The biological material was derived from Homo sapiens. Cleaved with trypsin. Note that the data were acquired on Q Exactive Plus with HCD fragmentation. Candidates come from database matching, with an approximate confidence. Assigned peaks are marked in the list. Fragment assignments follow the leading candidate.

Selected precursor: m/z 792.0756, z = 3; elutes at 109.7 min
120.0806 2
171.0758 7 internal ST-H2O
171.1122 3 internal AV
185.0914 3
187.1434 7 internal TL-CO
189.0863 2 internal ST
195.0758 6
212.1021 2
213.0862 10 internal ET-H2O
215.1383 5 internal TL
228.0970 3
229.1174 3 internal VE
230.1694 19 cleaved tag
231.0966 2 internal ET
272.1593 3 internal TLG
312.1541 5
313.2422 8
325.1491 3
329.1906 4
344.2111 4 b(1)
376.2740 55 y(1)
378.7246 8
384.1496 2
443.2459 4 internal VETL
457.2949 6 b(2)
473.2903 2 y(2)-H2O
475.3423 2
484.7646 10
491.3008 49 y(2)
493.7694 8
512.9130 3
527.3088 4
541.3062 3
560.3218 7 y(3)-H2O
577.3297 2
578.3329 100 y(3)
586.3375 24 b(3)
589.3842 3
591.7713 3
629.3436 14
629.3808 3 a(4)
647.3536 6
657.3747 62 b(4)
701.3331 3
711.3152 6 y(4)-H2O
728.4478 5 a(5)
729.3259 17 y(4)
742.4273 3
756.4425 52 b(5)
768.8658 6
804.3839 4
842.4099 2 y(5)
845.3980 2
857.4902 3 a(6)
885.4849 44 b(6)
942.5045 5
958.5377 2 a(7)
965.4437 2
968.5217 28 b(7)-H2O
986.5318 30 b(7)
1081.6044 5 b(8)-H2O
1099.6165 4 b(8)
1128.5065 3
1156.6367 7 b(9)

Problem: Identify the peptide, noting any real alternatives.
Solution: (+229.16)-NLEAVETLGSTSTIC(+47.98)SDK(+229.16)
Estimated probability: 0.90

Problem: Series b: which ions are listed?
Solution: b1, b2, b3, b4, b5, b6, b7, b8 and b9.

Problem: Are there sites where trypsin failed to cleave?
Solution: No missed sites.

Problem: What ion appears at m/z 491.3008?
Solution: The annotation at m/z 491.3008 is y(2), which stands for the last 2 residues (DK), charge 1+.